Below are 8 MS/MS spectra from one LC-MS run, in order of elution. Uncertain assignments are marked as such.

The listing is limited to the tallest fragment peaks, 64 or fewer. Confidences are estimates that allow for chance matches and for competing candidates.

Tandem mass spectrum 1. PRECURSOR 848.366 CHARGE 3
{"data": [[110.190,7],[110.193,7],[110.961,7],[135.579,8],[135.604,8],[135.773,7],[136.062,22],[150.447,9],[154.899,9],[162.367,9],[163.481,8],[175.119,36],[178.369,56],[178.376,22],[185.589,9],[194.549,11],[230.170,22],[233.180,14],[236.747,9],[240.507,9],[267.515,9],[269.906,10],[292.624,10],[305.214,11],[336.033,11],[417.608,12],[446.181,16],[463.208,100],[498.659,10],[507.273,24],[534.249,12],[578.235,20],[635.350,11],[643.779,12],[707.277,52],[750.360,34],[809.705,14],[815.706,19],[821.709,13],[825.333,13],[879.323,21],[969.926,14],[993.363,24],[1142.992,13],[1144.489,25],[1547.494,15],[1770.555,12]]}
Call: [+304.2071]-SDES[+79.9663]GEEK[+304.2071]NGDEDC[+57.0215]QR
Conf.: 0.90
Other candidates: none found
Formula: C84[13C]14H158N25[15N]4O45PS; Monoisotopic mass: 2542.0776 Da; Explained intensity: 41%
Identified fragments:
y3: 463.208
y5: 707.277
y1: 175.119
b2: 507.273
y8: 993.363
y7: 879.323
y4: 578.235
precursor-H3PO4 3+: 815.706
y3-NH3: 446.181
y14-H3PO4 2+: 969.926
intact tag: 305.214

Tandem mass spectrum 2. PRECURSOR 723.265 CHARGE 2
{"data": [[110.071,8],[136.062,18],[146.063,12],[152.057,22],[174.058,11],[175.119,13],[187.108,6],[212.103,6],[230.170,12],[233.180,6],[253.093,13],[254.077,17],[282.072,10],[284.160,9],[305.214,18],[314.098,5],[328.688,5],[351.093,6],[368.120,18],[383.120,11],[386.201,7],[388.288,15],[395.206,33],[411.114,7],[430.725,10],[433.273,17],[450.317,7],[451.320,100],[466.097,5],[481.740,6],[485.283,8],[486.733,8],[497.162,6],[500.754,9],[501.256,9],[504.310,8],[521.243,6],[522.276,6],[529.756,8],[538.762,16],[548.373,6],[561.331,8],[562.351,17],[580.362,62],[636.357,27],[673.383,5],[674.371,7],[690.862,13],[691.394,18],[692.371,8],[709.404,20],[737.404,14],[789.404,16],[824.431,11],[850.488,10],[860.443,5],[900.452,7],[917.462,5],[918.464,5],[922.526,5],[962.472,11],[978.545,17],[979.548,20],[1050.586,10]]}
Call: [+42.0106]-MNS[+79.9663]S[+79.9663]DEEK[+304.2071]
Conf.: 0.99
Other candidates: none found
Formula: C45[13C]7H87N11[15N]2O28P2S; Monoisotopic mass: 1444.5155 Da; Explained intensity: 33%
Identified fragments:
y1: 451.320
y2: 580.362
y3: 709.404
intact tag: 305.214
y3-H2O: 691.394
y2-H2O: 562.351
a1: 146.063
b1: 174.058
y4: 824.431
y3-NH3: 692.371

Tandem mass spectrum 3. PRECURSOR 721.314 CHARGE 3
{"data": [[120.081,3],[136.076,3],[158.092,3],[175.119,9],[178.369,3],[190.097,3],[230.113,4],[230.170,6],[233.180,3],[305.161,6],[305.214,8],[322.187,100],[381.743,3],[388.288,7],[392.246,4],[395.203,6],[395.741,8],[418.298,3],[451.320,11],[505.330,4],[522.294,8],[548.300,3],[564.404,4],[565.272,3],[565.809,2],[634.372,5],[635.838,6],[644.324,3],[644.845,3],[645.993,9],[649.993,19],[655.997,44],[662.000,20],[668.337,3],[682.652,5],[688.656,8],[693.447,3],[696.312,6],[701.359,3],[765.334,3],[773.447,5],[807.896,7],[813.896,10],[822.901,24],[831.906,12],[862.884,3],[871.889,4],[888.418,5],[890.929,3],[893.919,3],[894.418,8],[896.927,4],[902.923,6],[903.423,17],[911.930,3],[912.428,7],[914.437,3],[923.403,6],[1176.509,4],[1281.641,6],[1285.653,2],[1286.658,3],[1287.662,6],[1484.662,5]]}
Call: [+304.2071]-SLERPSS[+79.9663]SAS[+79.9663]MAGDFR
Conf.: 0.65
Other candidates: [+304.2071]-SLERPS[+79.9663]SSAS[+79.9663]MAGDFR 0.30
The peaks do not settle the modification site.
Identified fragments (first sequence):
y2: 322.187
y1: 175.119
b7-H3PO4 2+: 522.294
b4 2+: 395.741
intact tag: 305.214
precursor-H3PO4 3+: 688.656
y9-H3PO4: 923.403
y2-NH3: 305.161
y6: 696.312
b4-NH3: 773.447
b3: 634.372
b2: 505.330
b1: 392.246
b14-H3PO4 2+: 871.889
imm. F: 120.081
y5: 565.272
y7-H3PO4: 765.334
y1-NH3: 158.092
b8-H3PO4 2+: 565.809

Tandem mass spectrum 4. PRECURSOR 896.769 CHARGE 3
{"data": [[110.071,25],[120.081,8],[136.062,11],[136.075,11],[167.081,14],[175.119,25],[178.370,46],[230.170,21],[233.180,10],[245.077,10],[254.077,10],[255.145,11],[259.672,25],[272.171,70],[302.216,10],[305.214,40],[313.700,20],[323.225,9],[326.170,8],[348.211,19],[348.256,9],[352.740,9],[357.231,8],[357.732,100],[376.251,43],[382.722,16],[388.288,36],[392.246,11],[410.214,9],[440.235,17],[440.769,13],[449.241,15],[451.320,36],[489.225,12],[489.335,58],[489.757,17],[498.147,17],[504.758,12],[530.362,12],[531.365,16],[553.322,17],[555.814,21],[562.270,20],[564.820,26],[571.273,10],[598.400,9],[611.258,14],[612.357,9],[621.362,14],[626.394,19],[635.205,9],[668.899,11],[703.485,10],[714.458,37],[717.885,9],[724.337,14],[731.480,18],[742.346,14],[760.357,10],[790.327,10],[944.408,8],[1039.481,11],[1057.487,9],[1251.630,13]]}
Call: [+304.2071]-GRLT[+79.9663]PSPDIIVLSDNEASS[+79.9663]PR
Conf.: 0.75
Other candidates: [+304.2071]-GRLT[+79.9663]PSPDIIVLS[+79.9663]DNEASSPR 0.10; [+304.2071]-GRLT[+79.9663]PSPDIIVLSDNEAS[+79.9663]SPR 0.05
The peaks do not settle the modification site.
Identified fragments (first sequence):
b4-H3PO4 2+: 357.732
y2: 272.171
intact tag: 305.214
b4-H3PO4: 714.458
b2 2+: 259.672
y1: 175.119
b8-H3PO4 2+: 555.814
b6-H2O 2+: 489.757
y7-H3PO4: 742.346
y2-NH3: 255.145
b10-H3PO4 2+: 668.899
b9-H3PO4 2+: 612.357
y10-H3PO4: 1057.487
b10 2+: 717.885
y9-H3PO4: 944.408
internal-PDI: 326.170

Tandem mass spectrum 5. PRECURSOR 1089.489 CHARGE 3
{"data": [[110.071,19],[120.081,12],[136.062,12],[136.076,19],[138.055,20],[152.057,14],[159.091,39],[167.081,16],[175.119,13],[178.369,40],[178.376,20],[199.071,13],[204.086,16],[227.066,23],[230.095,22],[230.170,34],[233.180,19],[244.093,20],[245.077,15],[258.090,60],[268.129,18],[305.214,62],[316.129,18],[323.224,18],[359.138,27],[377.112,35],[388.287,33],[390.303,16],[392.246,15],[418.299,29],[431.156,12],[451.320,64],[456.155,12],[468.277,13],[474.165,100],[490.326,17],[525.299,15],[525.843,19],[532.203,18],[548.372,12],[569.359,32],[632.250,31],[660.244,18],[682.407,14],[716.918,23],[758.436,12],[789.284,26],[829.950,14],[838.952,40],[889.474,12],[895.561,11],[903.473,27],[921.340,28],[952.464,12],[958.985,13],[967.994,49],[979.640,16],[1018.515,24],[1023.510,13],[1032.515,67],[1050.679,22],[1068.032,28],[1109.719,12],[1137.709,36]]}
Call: [+304.2071]-IK[+304.2071]EASPES[+79.9663]EDEEEALPC[+57.0215]TDWEN
Conf.: 0.99
Other candidates: none found
Formula: C123[13C]14H211N28[15N]4O55PS; Monoisotopic mass: 3265.4507 Da; Explained intensity: 54%
Identified fragments:
internal-PC[+57.0215]TD: 474.165
b13-H3PO4 2+: 1032.515
intact tag: 305.214
b12-H3PO4 2+: 967.994
b10-H3PO4 2+: 838.952
imm. W: 159.091
b5: 1137.709
internal-C[+57.0215]TD: 377.112
b5 2+: 569.359
b1: 418.299
y7: 921.340
b14-H3PO4 2+: 1068.032
b11-H3PO4 2+: 903.473
internal-PC[+57.0215]T: 359.138
internal-PC[+57.0215]TDWE: 789.284
b8-H3PO4 2+: 716.918
b4: 1050.679
y2-H2O: 244.093
b4 2+: 525.843
internal-TDWE: 532.203
internal-PC[+57.0215]TDW: 660.244
b3 2+: 490.326
b3: 979.640
a1: 390.303
y2-NH3: 245.077
b7 2+: 682.407
y3-NH3: 431.156
b11 2+: 952.464
a5: 1109.719

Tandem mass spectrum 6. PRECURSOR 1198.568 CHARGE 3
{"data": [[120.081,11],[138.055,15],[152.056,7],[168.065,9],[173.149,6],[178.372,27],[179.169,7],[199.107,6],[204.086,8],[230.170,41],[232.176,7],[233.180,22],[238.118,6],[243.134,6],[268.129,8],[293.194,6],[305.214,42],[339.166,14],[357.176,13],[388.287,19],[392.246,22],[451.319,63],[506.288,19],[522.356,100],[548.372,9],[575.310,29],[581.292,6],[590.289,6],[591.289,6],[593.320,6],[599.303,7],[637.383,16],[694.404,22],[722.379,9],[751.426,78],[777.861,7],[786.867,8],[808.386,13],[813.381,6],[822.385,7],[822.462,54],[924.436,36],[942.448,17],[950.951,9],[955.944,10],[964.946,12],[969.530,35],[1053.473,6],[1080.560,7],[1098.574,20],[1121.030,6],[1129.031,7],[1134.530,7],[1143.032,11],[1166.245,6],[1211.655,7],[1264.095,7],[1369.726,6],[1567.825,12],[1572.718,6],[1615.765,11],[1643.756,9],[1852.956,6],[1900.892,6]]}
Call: [+304.2071]-SNSFSDEREFS[+79.9663]APSTPTGTLEFAGGDAK[+304.2071]
Conf.: 0.65
Other candidates: [+304.2071]-SNSFS[+79.9663]DEREFSAPSTPTGTLEFAGGDAK[+304.2071] 0.30
The peaks do not settle the modification site.
Identified fragments (first sequence):
y2: 522.356
y5: 751.426
y1: 451.319
y6: 822.462
intact tag: 305.214
b6-H2O: 924.436
y7: 969.530
b3-H2O: 575.310
y4: 694.404
b1: 392.246
y8: 1098.574
b2: 506.288
b6: 942.448
y3: 637.383
internal-APST: 357.176
b15-H3PO4 2+: 964.946
y13: 1567.825
b19-H3PO4 2+: 1143.032
imm. F: 120.081
b12-H3PO4: 1643.756
b4-H2O: 722.379
b11-H3PO4 2+: 786.867
internal-PTGTLE: 599.303
b21-H3PO4 2+: 1264.095
y9: 1211.655
b12-H3PO4 2+: 822.385
y8-H2O: 1080.560
b11-H3PO4: 1572.718
b3: 593.320
b7-H2O: 1053.473
internal-TP: 199.107
y11: 1369.726
internal-LE: 243.134
y16: 1852.956

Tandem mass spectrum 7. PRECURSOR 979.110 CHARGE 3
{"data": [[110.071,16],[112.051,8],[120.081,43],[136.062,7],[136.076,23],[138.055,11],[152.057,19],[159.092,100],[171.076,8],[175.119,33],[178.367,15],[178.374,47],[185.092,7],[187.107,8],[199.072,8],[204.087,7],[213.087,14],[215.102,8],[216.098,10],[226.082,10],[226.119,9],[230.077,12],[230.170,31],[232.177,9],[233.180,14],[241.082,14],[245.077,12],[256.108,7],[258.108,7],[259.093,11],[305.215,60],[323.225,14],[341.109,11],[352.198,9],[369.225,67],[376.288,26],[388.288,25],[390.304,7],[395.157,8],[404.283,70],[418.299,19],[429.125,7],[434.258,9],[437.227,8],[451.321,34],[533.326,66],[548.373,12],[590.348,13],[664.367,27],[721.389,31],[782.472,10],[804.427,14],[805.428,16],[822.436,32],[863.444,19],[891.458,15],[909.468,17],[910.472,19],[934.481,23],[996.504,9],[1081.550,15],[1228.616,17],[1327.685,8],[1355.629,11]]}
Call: [+304.2071]-LGDSGEAFFVQELDS[+79.9663]DEEDVPPR
Conf.: 0.90
Other candidates: none found
Formula: C118[13C]7H189N28[15N]2O49P; Monoisotopic mass: 2934.3133 Da; Explained intensity: 27%
Identified fragments:
y3: 369.225
intact tag: 305.215
imm. F: 120.081
y1: 175.119
b7: 934.481
b1: 418.299
b6: 863.444
b9: 1228.616
b8: 1081.550
b3: 590.348
y3-NH3: 352.198
b10: 1327.685
internal-GEA: 258.108
a1: 390.304

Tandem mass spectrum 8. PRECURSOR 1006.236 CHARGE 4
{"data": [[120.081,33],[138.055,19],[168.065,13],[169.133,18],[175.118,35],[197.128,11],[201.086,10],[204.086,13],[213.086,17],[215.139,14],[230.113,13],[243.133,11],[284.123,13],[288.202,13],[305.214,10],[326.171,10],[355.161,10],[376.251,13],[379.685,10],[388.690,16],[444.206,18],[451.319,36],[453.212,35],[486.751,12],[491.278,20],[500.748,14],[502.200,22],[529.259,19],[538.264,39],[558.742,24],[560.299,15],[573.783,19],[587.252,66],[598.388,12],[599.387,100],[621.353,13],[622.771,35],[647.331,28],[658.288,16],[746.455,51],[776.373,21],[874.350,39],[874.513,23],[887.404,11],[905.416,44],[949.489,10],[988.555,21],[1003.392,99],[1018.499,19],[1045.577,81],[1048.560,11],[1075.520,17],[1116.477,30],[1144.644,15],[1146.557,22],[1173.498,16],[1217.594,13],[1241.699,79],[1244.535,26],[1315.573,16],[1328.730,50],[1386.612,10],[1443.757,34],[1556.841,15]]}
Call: [+304.2071]-ADS[+79.9663]SEELGAAAETLETQSGSFLDSPVGNQFPTLIR
Conf.: 0.85
Other candidates: [+304.2071]-ADSS[+79.9663]EELGAAAETLETQSGSFLDSPVGNQFPTLIR 0.15
The peaks do not settle the modification site.
Formula: C164[13C]7H271N42[15N]2O65P; Monoisotopic mass: 4020.9166 Da; Explained intensity: 68%
Identified fragments (first sequence):
y5: 599.387
b6: 1003.392
y9: 1045.577
y11: 1241.699
y6: 746.455
y12: 1328.730
b6-H3PO4: 905.416
b5: 874.350
y1: 175.118
y13: 1443.757
imm. F: 120.081
b7: 1116.477
b4-H3PO4: 647.331
b9: 1244.535
y7: 874.513
b9-H3PO4: 1146.557
b5-H3PO4: 776.373
y8: 988.555
b2: 491.278
b7-H3PO4: 1018.499
internal-PV-CO: 169.133
b8-H3PO4: 1075.520
b8: 1173.498
b10: 1315.573
y14: 1556.841
y10: 1144.644
b3-H3PO4: 560.299
internal-TL: 215.139
internal-TQ: 230.113
b10-H3PO4: 1217.594
b1: 376.251
y2: 288.202
y11 2+: 621.353
internal-EL: 243.133
internal-PV: 197.128
internal-AE: 201.086
intact tag: 305.214
b11: 1386.612

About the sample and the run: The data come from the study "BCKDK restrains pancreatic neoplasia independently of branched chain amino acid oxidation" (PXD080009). The sample analysed here came from Mus musculus. Sample details: material: pancreas tissue; extract: phosphopeptide enrichment (Fe-NTA). Enzyme: trypsin. How were the spectra acquired? On Orbitrap Fusion Lumos, using HCD.